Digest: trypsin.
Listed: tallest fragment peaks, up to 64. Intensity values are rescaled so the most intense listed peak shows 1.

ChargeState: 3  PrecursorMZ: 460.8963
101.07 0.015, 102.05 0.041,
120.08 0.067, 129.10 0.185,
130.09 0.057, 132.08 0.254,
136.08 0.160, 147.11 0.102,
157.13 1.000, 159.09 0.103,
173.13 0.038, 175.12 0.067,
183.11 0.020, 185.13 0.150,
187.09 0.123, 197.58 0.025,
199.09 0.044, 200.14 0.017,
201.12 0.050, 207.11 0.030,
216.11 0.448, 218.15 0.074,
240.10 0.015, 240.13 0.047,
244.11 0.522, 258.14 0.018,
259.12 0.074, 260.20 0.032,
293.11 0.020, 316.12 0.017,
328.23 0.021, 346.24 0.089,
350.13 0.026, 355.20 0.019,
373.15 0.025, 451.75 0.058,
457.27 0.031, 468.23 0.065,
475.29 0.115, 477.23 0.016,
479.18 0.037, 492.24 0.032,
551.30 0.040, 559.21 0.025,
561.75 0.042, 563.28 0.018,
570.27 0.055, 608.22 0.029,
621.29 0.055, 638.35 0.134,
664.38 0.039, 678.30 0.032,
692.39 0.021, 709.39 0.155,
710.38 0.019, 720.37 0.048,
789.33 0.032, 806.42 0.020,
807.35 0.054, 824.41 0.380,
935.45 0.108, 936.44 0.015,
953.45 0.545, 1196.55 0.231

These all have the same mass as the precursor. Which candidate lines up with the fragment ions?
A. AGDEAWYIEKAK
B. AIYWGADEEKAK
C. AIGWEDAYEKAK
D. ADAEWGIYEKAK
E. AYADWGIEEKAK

Choice C (AIGWEDAYEKAK).

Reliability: 0.99
Peak labels: {"102.05": "imm. E", "129.10": "y1-H2O", "130.09": "y1-NH3", "136.08": "imm. Y", "147.11": "y1", "157.13": "a2", "159.09": "imm. W", "185.13": "b2", "200.14": "y2-H2O", "201.12": "y2-NH3", "216.11": "int GW-CO", "218.15": "y2", "240.13": "int EK-H2O", "244.11": "int GW", "258.14": "int EK", "293.11": "int YE", "328.23": "y3-H2O", "346.24": "y3", "350.13": "int DAY", "355.20": "y6 2+", "373.15": "int GWE", "457.27": "y4-H2O", "468.23": "y8-H2O 2+", "475.29": "y4", "477.23": "y8 2+", "479.18": "int EDAY", "492.24": "int AYEK", "561.75": "y9-NH3 2+", "570.27": "y9 2+", "638.35": "y5", "709.39": "y6", "824.41": "y7", "935.45": "y8-H2O", "953.45": "y8", "1196.55": "y10"}